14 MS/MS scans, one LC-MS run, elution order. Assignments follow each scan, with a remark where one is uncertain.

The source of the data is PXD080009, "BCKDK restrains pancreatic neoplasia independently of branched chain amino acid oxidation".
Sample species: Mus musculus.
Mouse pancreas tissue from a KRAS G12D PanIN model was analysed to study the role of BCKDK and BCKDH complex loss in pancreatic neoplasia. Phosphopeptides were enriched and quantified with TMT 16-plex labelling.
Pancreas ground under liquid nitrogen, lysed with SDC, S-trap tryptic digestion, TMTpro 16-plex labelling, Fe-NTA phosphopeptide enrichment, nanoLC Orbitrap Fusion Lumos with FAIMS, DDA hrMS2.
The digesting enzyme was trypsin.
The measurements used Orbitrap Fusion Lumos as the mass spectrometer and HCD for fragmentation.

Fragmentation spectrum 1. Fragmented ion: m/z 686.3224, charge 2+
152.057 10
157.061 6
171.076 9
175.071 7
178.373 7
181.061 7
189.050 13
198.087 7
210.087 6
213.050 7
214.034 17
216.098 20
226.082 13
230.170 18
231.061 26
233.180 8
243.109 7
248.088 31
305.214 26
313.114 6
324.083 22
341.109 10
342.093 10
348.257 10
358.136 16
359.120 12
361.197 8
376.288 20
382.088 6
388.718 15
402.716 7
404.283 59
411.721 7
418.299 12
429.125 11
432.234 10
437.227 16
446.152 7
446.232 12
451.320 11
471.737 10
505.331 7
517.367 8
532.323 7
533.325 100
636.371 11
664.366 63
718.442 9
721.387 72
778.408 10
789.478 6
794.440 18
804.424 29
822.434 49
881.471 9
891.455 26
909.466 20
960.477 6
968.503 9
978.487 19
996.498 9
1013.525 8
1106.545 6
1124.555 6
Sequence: (+304.21)-VEMGTSSQND, almost certain, 99%
Identified fragments: SS-H2O internal 157.06; SS internal 175.07; SQ-H2O internal 198.09; SQ internal 216.10; y2-NH3 231.06; QN internal 243.11; y2 248.09; cleaved tag 305.21; y3-H2O 358.14; y3-NH3 359.12; a1 376.29; b1 404.28; y4-NH3 446.15; a2 505.33; b2 533.33; a3 636.37; b3 664.37; b4 721.39; a5 794.44; b5-H2O 804.42; b5 822.43; a6 881.47; b6-H2O 891.46; b6 909.47; a7 968.50; b7-H2O 978.49; b7 996.50; b8-H2O 1106.55; b8 1124.56

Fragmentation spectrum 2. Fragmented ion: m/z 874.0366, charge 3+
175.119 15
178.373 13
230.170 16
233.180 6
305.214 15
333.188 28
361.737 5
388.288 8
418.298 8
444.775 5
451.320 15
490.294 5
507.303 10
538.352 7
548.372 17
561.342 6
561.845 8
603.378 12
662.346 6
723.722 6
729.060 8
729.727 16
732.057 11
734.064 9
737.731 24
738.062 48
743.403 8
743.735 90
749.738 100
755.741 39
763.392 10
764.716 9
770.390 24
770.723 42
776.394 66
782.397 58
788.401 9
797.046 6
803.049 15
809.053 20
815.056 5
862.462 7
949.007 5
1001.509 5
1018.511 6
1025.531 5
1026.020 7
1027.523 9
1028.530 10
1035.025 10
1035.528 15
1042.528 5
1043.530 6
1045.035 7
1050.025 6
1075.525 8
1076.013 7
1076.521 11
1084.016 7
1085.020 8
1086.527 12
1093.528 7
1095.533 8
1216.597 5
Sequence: (+304.21)-LMRS(+79.97)RT(+79.97)AS(+79.97)GSS(+79.97)VTSLEGTR, about even, 50%; (+304.21)-LMRS(+79.97)RT(+79.97)AS(+79.97)GS(+79.97)SVTSLEGTR, less likely, 25%
Identified fragments (best match): y1 175.12; cleaved tag 305.21; y3 333.19; b1 418.30; y6 662.35; y7 763.39; y8 862.46; y10-H3PO4 1018.51; b5 1028.53

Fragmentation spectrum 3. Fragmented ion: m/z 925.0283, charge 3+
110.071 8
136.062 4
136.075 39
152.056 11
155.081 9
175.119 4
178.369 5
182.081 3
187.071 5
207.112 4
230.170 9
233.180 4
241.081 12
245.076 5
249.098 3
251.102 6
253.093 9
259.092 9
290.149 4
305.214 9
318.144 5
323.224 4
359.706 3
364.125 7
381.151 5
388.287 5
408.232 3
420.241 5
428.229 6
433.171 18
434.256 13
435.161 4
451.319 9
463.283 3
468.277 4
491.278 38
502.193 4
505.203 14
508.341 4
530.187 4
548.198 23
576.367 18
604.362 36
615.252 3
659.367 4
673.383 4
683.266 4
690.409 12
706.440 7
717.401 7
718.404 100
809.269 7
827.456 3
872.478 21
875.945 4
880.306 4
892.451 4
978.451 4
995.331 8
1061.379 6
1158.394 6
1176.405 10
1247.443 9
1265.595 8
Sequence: (+304.21)-EGINPGYDDYADS(+79.97)DEDQHDAY, highly likely, 95%
Identified fragments: imm H 110.07; imm Y 136.08; PG internal 155.08; y1 182.08; AD internal 187.07; DE internal 245.08; HD internal 253.09; cleaved tag 305.21; PGY internal 318.14; DQH internal 381.15; PGYD internal 433.17; b1 434.26; a2 463.28; b2 491.28; y4 505.20; PGYDD internal 548.20; a3 576.37; b3 604.36; y5-H2O 615.25; a4 690.41; b4 718.40; b6 872.48; y9-H3PO4 1061.38; y10-H3PO4 1176.41; y11-H3PO4 1247.44; b9 1265.60

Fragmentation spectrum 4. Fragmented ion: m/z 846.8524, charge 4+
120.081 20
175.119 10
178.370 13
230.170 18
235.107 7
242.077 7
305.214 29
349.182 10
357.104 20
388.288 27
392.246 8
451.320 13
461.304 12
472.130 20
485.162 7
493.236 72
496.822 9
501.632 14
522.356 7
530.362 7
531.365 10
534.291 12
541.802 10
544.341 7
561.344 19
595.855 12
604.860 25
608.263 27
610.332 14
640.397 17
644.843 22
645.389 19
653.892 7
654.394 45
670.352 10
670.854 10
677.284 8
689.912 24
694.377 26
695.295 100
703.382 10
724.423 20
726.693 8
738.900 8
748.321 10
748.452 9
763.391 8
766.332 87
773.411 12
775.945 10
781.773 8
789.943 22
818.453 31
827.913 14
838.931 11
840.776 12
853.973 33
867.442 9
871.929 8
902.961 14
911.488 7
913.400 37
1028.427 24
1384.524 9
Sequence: (+304.21)-SVS(+79.97)K(+304.21)ESVAS(+79.97)MGADS(+79.97)GDDFASDGSSSR, highly likely, 85%; (+304.21)-S(+79.97)VSK(+304.21)ESVAS(+79.97)MGADS(+79.97)GDDFASDGSSSR, less likely, 5%
Identified fragments (best match): imm F 120.08; y1 175.12; cleaved tag 305.21; y3 349.18; b1 392.25; y5 493.24; b4-H3PO4++ 496.82; b5-H3PO4++ 561.34; b6-H3PO4++ 604.86; y6 608.26; b5++ 610.33; b6-H2O++ 644.84; b7-H3PO4++ 654.39; y7-H2O 677.28; b8-H3PO4++ 689.91; b7-H2O++ 694.38; y7 695.30; b7++ 703.38; b8++ 738.90; y8-H2O 748.32; K(+304.21)ESV internal 748.45; y8 766.33; b9-H3PO4++ 773.41; b10-H3PO4++ 838.93; b11-H3PO4++ 867.44; b12-H3PO4++ 902.96; y9 913.40; y10 1028.43; y14-H3PO4 1384.52

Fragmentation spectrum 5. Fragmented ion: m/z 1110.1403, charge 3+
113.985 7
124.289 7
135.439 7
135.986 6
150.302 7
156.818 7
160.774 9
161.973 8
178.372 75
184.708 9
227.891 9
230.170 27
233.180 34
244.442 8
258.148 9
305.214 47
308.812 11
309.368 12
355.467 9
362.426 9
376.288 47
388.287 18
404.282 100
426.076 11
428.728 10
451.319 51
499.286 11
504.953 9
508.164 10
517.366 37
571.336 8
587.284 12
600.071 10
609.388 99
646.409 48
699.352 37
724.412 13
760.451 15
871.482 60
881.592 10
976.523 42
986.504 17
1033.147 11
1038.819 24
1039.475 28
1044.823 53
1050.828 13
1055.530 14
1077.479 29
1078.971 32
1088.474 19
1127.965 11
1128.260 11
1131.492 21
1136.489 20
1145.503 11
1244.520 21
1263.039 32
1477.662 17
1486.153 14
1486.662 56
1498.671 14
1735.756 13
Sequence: (+304.21)-VIENTDGS(+79.97)EEEMDARDSDFN(+0.98)GT(+79.97)K(+304.21), highly likely, 85%
Identified fragments: cleaved tag 305.21; a1 376.29; b1 404.28; y1 451.32; b2 517.37; b3 646.41; y10-H3PO4++ 699.35; b4 760.45; b6 976.52; b16-H3PO4++ 1039.48; y7-H3PO4 1055.53; prec-H3PO4+++ 1077.48; y17-H3PO4++ 1127.97; y7-NH3 1136.49; y10-H2O 1477.66; b13-H3PO4 1735.76

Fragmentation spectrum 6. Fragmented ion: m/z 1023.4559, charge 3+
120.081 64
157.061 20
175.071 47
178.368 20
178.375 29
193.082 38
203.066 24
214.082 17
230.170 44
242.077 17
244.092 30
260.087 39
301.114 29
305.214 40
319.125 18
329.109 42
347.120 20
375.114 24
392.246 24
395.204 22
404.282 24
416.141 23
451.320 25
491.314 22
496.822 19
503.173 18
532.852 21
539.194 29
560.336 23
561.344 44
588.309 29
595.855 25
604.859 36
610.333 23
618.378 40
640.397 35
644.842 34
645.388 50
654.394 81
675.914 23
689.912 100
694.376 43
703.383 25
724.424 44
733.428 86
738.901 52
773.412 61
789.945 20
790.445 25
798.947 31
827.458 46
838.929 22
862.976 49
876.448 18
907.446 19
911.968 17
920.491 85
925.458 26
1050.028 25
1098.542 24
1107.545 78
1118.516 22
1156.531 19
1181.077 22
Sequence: (+304.21)-SVS(+79.97)K(+304.21)ESVASMGADSGDDFASDGSSS, almost certain, 98%
Identified fragments: imm F 120.08; y2-H2O 175.07; y2 193.08; DS internal 203.07; DSG-H2O internal 242.08; GAD internal 244.09; DSG internal 260.09; cleaved tag 305.21; y4-H2O 319.13; SDGS internal 347.12; DSGD internal 375.11; b1 392.25; b2 491.31; b4-H3PO4++ 496.82; y6 539.19; b3-H3PO4 560.34; b5-H3PO4++ 561.34; b6-H3PO4++ 604.86; b5++ 610.33; b6-H2O++ 644.84; b7-H3PO4++ 654.39; b8-H3PO4++ 689.91; b7-H2O++ 694.38; b7++ 703.38; b9-H3PO4++ 733.43; b8++ 738.90; b9-H2O++ 773.41; b10-H3PO4++ 798.95; b11-H3PO4++ 827.46; b10-H2O++ 838.93; b12-H3PO4++ 862.98; b11++ 876.45; b12++ 911.97; b13-H3PO4++ 920.49; b16-H3PO4++ 1050.03; b17-H3PO4++ 1107.55; b17++ 1156.53; b18-H3PO4++ 1181.08

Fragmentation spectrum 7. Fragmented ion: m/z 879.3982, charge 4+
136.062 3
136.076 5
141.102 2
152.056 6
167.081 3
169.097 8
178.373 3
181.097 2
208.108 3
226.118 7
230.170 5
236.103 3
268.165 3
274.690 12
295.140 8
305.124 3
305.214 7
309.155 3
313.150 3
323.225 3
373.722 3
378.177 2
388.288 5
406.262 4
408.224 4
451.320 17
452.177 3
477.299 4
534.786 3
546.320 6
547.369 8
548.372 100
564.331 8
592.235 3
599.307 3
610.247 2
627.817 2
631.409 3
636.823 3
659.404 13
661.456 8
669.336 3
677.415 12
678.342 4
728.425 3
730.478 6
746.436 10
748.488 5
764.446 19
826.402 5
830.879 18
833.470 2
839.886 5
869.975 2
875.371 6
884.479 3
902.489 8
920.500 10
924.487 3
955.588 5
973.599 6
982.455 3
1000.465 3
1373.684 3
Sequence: (+304.21)-TASISSS(+79.97)PSEGT(+79.97)PAVGS(+79.97)YGC(+57.02)TPQSLPK(+304.21), less likely, 30%; (+304.21)-TASISSS(+79.97)PS(+79.97)EGTPAVGSYGC(+57.02)T(+79.97)PQSLPK(+304.21), less likely, 25%; (+304.21)-TASISSS(+79.97)PS(+79.97)EGTPAVGS(+79.97)YGC(+57.02)TPQSLPK(+304.21), less likely, 15%; (+304.21)-TASISSS(+79.97)PS(+79.97)EGT(+79.97)PAVGSYGC(+57.02)TPQSLPK(+304.21), less likely, 10%
Identified fragments (best match): imm Y 136.08; PA-CO internal 141.10; PA internal 169.10; PQ internal 226.12; PAV internal 268.17; y2++ 274.69; PQS-H2O internal 295.14; cleaved tag 305.21; PQS internal 313.15; b1 406.26; y1 451.32; b2 477.30; b3-H2O 546.32; y2 548.37; b3 564.33; b4-H2O 659.40; y3 661.46; b4 677.42; y4-H2O 730.48; b5-H2O 746.44; y4 748.49; b5 764.45; b6-H2O 833.47; b7-H3PO4 920.50; y15-H3PO4++ 924.49; y6-H2O 955.59; y6 973.60; b7-H2O 1000.47

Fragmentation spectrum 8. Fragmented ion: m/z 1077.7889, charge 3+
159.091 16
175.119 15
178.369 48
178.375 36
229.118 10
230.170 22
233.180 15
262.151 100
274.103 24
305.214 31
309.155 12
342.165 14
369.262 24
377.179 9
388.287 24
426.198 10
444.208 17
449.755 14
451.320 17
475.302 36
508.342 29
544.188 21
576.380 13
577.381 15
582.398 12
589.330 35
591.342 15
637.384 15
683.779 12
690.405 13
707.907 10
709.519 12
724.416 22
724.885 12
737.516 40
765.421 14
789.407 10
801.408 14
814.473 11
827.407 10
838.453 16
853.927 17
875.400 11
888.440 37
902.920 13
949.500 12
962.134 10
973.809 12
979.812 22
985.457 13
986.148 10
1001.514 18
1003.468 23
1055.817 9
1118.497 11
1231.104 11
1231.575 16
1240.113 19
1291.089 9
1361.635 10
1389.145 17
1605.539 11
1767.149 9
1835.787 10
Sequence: (+304.21)-K(+304.21)PDYS(+79.97)S(+79.97)S(+79.97)EEELDDSPDVLDSR, more likely than not, 75%; (+304.21)-K(+304.21)PDY(+79.97)SS(+79.97)S(+79.97)EEELDDSPDVLDSR, less likely, 5%; (+304.21)-K(+304.21)PDY(+79.97)S(+79.97)SS(+79.97)EEELDDSPDVLDSR, less likely, 5%; (+304.21)-K(+304.21)PDY(+79.97)S(+79.97)S(+79.97)SEEELDDSPDVLDSR, less likely, 5%
Identified fragments (best match): y1 175.12; y2 262.15; cleaved tag 305.21; b1++ 369.26; y3 377.18; b3++ 475.30; y5 589.33; b5-H3PO4++ 591.34; a1 709.52; b1 737.52; y7 801.41; y8 888.44; y9-H2O 985.46; y9 1003.47; y10 1118.50; y11 1231.58

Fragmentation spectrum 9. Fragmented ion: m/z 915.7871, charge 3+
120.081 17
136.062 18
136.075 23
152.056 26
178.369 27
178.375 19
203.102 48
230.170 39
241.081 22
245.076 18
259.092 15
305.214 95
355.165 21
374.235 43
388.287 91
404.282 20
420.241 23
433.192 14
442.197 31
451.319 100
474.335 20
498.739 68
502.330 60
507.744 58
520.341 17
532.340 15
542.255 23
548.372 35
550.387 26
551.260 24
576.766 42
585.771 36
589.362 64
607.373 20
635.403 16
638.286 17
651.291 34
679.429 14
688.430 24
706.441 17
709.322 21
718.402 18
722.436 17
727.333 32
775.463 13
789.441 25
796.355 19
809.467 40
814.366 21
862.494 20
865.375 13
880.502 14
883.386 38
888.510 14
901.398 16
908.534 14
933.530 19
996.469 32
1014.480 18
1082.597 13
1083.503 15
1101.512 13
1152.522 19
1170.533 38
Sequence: (+304.21)-S(+79.97)PSASSLSSMSSVASSVSSK(+304.21)PS, almost certain, 98%
Identified fragments: y2 203.10; cleaved tag 305.21; SSK(+304.21)-H2O internal 589.36; SSK(+304.21) internal 607.37; y3 635.40; b3-H2O 638.29; VSSK(+304.21) internal 706.44; b4-H2O 709.32; y4 722.44; b4 727.33; b5-H2O 796.36; y5 809.47; b5 814.37; b6-H2O 883.39; b6 901.40; y6 908.53; b7-H2O 996.47; b7 1014.48; y8 1082.60; b8-H2O 1083.50; b8 1101.51; b9-H2O 1170.53

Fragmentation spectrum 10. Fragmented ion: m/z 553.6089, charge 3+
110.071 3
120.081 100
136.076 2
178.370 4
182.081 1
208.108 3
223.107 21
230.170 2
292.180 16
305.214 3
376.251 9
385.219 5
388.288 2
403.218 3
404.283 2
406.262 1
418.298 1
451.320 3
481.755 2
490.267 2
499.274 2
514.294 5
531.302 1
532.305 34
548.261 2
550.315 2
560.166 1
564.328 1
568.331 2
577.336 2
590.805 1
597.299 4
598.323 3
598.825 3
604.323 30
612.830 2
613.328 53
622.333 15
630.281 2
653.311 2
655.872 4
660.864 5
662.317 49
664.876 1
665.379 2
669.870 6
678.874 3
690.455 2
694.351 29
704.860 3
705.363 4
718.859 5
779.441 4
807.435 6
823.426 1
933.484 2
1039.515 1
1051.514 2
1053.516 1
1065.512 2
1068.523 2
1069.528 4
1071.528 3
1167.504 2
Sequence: (+304.21)-ASS(+79.97)PPDRIDIFG, about even, 45%; (+304.21)-AS(+79.97)SPPDRIDIFG, less likely, 10%
Identified fragments (best match): imm F 120.08; y2 223.11; cleaved tag 305.21; b1 376.25; DRI internal 385.22; b7-H3PO4++ 499.27; b3-H3PO4 532.31; b7++ 548.26; PDRID internal 597.30; b9-H3PO4++ 613.33; b3 630.28; b9-H2O++ 653.31; b9++ 662.32; b10-H3PO4++ 669.87; PPDRID internal 694.35; b10++ 718.86

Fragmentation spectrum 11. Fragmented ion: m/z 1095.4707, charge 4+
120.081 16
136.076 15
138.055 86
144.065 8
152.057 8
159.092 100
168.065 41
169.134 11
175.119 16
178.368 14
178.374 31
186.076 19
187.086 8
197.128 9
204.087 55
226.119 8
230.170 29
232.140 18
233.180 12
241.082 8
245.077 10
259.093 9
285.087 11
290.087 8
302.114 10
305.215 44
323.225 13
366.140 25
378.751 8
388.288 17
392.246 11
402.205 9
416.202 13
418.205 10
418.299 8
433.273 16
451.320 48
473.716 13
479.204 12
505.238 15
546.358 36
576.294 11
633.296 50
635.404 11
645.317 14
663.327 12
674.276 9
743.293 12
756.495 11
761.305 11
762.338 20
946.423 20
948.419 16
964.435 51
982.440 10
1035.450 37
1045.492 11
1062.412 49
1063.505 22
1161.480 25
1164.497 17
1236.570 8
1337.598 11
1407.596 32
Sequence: (+304.21)-SS(+79.97)DSWDVWGSGSASNN(+0.98)K(+304.21)NSNSDGWESWEGASGEGR, less likely, 25%; (+304.21)-SS(+79.97)DSWDVWGSGSASNNK(+304.21)NSN(+0.98)SDGWESWEGASGEGR, less likely, 25%; (+304.21)-SS(+79.97)DSWDVWGSGSASNNK(+304.21)N(+0.98)SNSDGWESWEGASGEGR, less likely, 20%; (+304.21)-SS(+79.97)DSWDVWGSGSASN(+0.98)NK(+304.21)NSNSDGWESWEGASGEGR, less likely, 20%
Identified fragments (best match): imm W 159.09; y1 175.12; y2 232.14; WD internal 302.11; cleaved tag 305.22; b1 392.25; y4 418.21; y5 505.24; b3-H3PO4 576.29; y7 633.30; b4-H3PO4 663.33; b3 674.28; b4-H2O 743.29; b4 761.31; y8 762.34; y9 948.42; b6-H3PO4 964.44; y10 1035.45; b6 1062.41; b7-H3PO4 1063.51; b7 1161.48; y11 1164.50; y13 1407.60

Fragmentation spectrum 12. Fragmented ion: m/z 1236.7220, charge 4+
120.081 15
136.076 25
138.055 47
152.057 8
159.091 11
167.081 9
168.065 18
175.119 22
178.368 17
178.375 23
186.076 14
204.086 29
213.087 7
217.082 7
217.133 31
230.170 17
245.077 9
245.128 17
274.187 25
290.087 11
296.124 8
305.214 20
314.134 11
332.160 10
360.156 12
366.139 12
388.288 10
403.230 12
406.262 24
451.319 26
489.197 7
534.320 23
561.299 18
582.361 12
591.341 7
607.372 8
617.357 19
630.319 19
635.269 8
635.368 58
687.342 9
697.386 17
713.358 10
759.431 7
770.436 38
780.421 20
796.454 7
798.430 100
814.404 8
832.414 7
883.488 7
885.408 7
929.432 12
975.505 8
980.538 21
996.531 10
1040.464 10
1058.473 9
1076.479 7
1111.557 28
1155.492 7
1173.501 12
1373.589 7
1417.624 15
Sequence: (+304.21)-TQTYPTDWS(+79.97)DDESNNPFSSTDANGDS(+79.97)NPFDEDTTS(+79.97)GTEVR, less likely, 20%; (+304.21)-TQTYPTDWSDDES(+79.97)NNPFSSTDANGDS(+79.97)NPFDEDTTS(+79.97)GTEVR, less likely, 15%; (+304.21)-TQTYPTDWS(+79.97)DDES(+79.97)NNPFSSTDANGDSNPFDEDTTS(+79.97)GTEVR, less likely, 10%; (+304.21)-TQTYPTDWS(+79.97)DDESNNPFS(+79.97)STDANGDSNPFDEDTTS(+79.97)GTEVR, less likely, 10%
Identified fragments (best match): imm F 120.08; imm Y 136.08; imm W 159.09; y1 175.12; TD internal 217.08; PF-CO internal 217.13; DE internal 245.08; PF internal 245.13; y2 274.19; PTD-H2O internal 296.12; cleaved tag 305.21; PTD internal 314.13; PFS internal 332.16; PFD internal 360.16; y3 403.23; b1 406.26; PFDE internal 489.20; b2 534.32; y5 561.30; a3 607.37; b3-H2O 617.36; y6-H3PO4 630.32; PFSSTD internal 635.27; b3 635.37; a4 770.44; b4-H2O 780.42; b4 798.43; y8-H3PO4 832.41; b6 996.53; y10-H3PO4 1076.48; b7 1111.56

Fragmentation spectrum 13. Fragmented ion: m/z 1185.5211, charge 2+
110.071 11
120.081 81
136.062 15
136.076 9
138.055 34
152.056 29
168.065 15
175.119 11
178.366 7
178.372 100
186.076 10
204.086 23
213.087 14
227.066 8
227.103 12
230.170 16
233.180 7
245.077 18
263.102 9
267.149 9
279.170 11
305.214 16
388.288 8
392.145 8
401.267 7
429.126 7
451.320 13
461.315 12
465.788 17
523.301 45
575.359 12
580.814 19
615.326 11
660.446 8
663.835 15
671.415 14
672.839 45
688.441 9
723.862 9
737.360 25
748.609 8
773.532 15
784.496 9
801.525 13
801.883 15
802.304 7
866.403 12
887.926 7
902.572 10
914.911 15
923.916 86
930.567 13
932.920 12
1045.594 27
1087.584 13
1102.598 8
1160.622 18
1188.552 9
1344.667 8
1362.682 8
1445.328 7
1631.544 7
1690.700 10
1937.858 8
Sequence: (+304.21)-RNLLEDDS(+79.97)DEEEDFFL, almost certain, 99%
Identified fragments: imm F 120.08; y2 279.17; cleaved tag 305.21; EDF internal 392.15; b1 461.32; b2 575.36; b8-H3PO4++ 615.33; a3 660.45; b3-NH3 671.42; b9-H3PO4++ 672.84; b3 688.44; b10-H3PO4++ 737.36; a4 773.53; b4-NH3 784.50; b4 801.53; b11-H3PO4++ 801.88; b12-H3PO4++ 866.40; a5 902.57; b13-H3PO4++ 923.92; b5 930.57; b6 1045.59; b7 1160.62; b9-H3PO4 1344.67

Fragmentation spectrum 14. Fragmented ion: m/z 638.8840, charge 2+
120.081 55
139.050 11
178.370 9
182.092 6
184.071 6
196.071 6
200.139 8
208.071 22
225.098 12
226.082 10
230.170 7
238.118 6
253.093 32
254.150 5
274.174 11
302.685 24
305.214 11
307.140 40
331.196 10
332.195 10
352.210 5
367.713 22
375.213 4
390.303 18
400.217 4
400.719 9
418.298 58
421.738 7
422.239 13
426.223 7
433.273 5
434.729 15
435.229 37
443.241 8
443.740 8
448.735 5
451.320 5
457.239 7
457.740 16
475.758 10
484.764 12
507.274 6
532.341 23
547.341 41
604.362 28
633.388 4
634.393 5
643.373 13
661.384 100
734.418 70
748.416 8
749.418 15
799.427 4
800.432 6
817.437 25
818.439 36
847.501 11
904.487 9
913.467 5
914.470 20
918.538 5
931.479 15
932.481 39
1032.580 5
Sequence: (+304.21)-AGVMALANLL, more likely than not, 70%
Identified fragments: cleaved tag 305.21; b2 433.27; b3 532.34; b5 734.42; b6 847.50; b7 918.54; b8 1032.58